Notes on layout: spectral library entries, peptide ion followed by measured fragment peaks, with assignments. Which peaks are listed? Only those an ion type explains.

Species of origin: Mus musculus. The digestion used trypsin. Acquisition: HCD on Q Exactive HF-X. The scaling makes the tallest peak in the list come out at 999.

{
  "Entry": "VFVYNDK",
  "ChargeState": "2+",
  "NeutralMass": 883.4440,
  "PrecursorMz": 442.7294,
  "data": [[72.081,526,"immonium V"],[84.081,370,"immonium K-17"],[101.107,34,"immonium K"],[120.081,999,"immonium F"],[129.102,705,"y1-18"],[130.086,494,"y1-17"],[136.076,255,"immonium Y"],[147.113,759,"y1"],[219.149,657,"a2"],[235.144,67,"internal VY-28"],[247.144,222,"b2"],[262.139,135,"y2"],[263.139,78,"internal VY"],[278.113,29,"internal YN"],[359.155,70,"y3-17"],[376.183,169,"y3"],[393.140,51,"internal YND"],[539.247,175,"y4"],[638.317,147,"y5"],[785.373,27,"y6"]]
}
ID confidence: secure

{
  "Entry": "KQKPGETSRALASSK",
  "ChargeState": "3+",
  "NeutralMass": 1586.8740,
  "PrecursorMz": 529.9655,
  "data": [[129.103,827,"y1-18"],[130.087,97,"y1-17"],[147.113,135,"y1"],[216.135,49,"y2-18"],[234.145,85,"y2"],[239.151,312,"b2-18"],[240.134,318,"b2-17"],[257.161,102,"b2"],[321.177,53,"y3"],[385.256,46,"b3"],[392.215,27,"y4"],[451.754,53,"y9-18^2"],[460.765,31,"y9^2"],[523.966,61,"p-18^3"],[524.292,270,"p-17^3"],[553.793,38,"y11^2"],[593.315,88,"y12-18^2"],[602.321,999,"y12^2"],[634.363,55,"b12^2"],[657.365,79,"y13-18^2"],[657.856,91,"y13-17^2"],[666.368,530,"y13^2"],[668.866,27,"b13-18^2"],[677.879,64,"b13^2"],[712.383,39,"b14-18^2"],[712.887,40,"b14-17^2"],[721.391,124,"b14^2"],[721.885,204,"y14-17^2"],[730.398,155,"y14^2"],[920.514,29,"y9"],[1106.583,56,"y11"],[1203.636,207,"y12"]]
}
ID confidence: secure

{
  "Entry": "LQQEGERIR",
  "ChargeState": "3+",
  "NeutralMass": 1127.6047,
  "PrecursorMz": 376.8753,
  "data": [[84.045,128,"immonium E-18"],[86.097,999,"immonium L/I"],[101.071,79,"immonium Q"],[102.055,88,"immonium E"],[112.087,97,"immonium R-17"],[158.092,66,"y1-17"],[175.119,431,"y1"],[225.123,64,"b2-17"],[242.150,83,"b2"],[315.688,249,"y5^2"],[380.207,123,"y6^2"],[435.231,144,"y7-18^2"],[435.725,277,"y7-17^2"],[444.238,759,"y7^2"],[499.264,139,"y8-18^2"],[499.756,826,"y8-17^2"],[508.268,689,"y8^2"],[613.343,76,"y5-17"]]
}
ID confidence: secure

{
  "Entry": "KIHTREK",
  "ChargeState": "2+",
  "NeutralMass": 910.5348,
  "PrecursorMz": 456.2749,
  "data": [[84.081,532,"immonium K-17"],[86.097,481,"immonium L/I"],[101.107,121,"a1"],[110.072,696,"immonium H"],[129.102,999,"y1-18"],[130.086,252,"y1-17"],[147.113,467,"y1"],[326.680,333,"y5-18^2"],[335.684,579,"y5^2"],[432.260,138,"y3"],[533.308,186,"y4"],[670.368,177,"y5"]]
}
ID confidence: probable